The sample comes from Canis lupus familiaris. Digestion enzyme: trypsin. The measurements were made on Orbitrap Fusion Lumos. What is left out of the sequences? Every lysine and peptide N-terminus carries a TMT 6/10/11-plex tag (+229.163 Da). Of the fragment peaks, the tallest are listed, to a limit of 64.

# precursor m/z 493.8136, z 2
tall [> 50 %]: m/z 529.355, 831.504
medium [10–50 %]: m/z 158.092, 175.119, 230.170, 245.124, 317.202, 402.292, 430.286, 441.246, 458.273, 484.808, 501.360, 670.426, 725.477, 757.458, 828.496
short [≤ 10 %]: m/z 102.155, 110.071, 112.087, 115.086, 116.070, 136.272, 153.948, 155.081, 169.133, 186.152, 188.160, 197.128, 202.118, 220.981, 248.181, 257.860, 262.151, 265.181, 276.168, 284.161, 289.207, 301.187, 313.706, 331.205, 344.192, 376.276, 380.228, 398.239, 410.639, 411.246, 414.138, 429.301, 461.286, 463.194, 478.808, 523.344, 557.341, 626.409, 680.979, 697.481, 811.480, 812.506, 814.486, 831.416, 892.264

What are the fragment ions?
- y1, 175.12
- y2, 262.15
- y4, 458.27
- y5, 557.34
- y6, 670.43
- b1, 317.20
- b2, 430.29
- b3, 529.36
- b4, 626.41
- b5, 725.48
- b6, 812.51
- y1-NH3, 158.09
- y2-NH3, 245.12
- y3-NH3, 344.19
- y4-NH3, 441.25
- a1, 289.21
- a2, 402.29
- a3, 501.36
- a5, 697.48
- precursor-H2O++, 484.81
- int(VP-CO), 169.13
- int(VP), 197.13
- int(PVS), 284.16
- R-NH3 immonium, 112.09
- intact tag, 230.17

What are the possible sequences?
1) SIVPVSR: high, 99%

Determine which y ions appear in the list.
y1, y2, y4, y5 and y6.

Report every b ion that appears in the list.
b1, b2, b3, b4, b5 and b6.